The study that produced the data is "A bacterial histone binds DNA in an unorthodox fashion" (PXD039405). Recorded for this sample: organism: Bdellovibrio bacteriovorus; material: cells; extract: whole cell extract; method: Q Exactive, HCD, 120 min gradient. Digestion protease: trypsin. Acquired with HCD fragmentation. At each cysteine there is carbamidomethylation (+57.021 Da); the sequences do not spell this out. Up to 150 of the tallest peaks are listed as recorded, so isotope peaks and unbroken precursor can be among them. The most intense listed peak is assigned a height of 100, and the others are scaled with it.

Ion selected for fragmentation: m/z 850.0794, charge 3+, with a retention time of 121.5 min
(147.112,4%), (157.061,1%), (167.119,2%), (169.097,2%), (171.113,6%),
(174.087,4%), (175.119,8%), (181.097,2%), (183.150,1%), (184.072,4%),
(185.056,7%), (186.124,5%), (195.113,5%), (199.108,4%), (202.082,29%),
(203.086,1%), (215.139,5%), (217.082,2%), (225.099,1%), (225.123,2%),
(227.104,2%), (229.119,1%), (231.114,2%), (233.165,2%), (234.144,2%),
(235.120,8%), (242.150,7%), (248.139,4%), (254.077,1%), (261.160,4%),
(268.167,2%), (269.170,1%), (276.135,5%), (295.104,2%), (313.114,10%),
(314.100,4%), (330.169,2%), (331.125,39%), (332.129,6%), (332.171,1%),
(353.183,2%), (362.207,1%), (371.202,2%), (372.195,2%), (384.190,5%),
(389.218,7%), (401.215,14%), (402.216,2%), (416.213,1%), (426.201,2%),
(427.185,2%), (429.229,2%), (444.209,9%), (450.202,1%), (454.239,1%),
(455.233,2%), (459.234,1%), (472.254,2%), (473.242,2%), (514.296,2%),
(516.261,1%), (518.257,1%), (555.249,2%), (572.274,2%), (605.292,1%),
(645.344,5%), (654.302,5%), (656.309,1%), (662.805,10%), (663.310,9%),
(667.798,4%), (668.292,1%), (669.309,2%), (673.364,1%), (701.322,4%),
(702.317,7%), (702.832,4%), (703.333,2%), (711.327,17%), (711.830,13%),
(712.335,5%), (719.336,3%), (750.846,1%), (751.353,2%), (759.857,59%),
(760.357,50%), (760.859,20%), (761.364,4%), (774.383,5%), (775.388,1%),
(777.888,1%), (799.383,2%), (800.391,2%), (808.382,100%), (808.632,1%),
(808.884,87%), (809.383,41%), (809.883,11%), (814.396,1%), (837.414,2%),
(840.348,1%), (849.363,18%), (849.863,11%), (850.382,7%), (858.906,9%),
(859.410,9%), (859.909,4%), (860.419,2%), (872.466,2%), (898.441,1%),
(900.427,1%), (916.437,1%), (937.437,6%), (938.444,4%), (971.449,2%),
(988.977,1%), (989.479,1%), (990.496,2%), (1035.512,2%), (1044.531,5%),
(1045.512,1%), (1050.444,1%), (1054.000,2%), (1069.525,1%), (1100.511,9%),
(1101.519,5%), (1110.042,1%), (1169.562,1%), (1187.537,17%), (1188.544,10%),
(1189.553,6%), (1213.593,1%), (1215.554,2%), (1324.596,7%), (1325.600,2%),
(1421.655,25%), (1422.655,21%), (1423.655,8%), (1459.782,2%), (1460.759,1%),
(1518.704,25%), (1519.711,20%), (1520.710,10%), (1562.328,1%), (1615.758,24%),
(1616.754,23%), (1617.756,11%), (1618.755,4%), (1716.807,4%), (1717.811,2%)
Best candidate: NSEIQFLTPPPHSYYEMIPER, probability 70%; or NSEIQFLTPPPHSYYEMLPER, probability 25%
Precursor neutral mass: 2547.216 Da
Labelled peaks under the best match: internal-PP-CO = 167.119, internal-TP-CO = 171.113, a2+ = 174.087, y1+ = 175.119, internal-TP-H2O = 181.097, b2-H2O+ = 184.072, b2-NH3+ = 185.056, internal-PP = 195.113, internal-TP = 199.108, b2+ = 202.082, b2+ iso1 = 203.086, internal-LT = 215.139, internal-SE = 217.082, internal-HS = 225.099, internal-PE = 227.104, internal-FL-CO = 233.165, internal-PH = 235.120, internal-IQ = 242.150, internal-QF-CO = 248.139, internal-FL = 261.160, internal-QF = 276.135, b3-H2O+ = 313.114, b3-NH3+ = 314.100, internal-SEI = 330.169, b3+ = 331.125, b3+ iso1 = 332.129, internal-PPH = 332.171, internal-FLT = 362.207, y3-NH3+ = 384.190, internal-IQF = 389.218, y3+ = 401.215, y3+ iso1 = 402.216, a4+ = 416.213, b4-H2O+ = 426.201, b4-NH3+ = 427.185, b4+ = 444.209, y4+ = 514.296, b5+ = 572.274, y5+ = 645.344, y10++ = 662.805, y10++ iso1 = 663.310, b6-H2O+ = 701.322, b6-NH3+ = 702.317, y11++ = 711.327, y11++ iso1 = 711.830, y11++ iso2 = 712.335, b6+ = 719.336, y12-H2O++ = 750.846, y12-H2O++ iso1 = 751.353, y12++ = 759.857, y12++ iso1 = 760.357, y12++ iso2 = 760.859, y12++ iso3 = 761.364, y6+ = 774.383, y6+ iso1 = 775.388, y13-H2O++ = 799.383, y13++ = 808.382, y13++ iso1 = 808.884, y13++ iso2 = 809.383, y13++ iso3 = 809.883, y14++ = 858.906, y14++ iso1 = 859.410, y14++ iso2 = 859.909, b8-NH3+ = 916.437, y7+ = 937.437, y7+ iso1 = 938.444, y16++ = 988.977, y16++ iso1 = 989.479, y8+ = 1100.511, y8+ iso1 = 1101.519, y9+ = 1187.537, y9+ iso1 = 1188.544, y9+ iso2 = 1189.553, y10+ = 1324.596, y10+ iso1 = 1325.600, y11+ = 1421.655, y11+ iso1 = 1422.655, y11+ iso2 = 1423.655, y12+ = 1518.704, y12+ iso1 = 1519.711, y12+ iso2 = 1520.710, y13+ = 1615.758, y13+ iso1 = 1616.754, y13+ iso2 = 1617.756, y13+ iso3 = 1618.755, y14+ = 1716.807, y14+ iso1 = 1717.811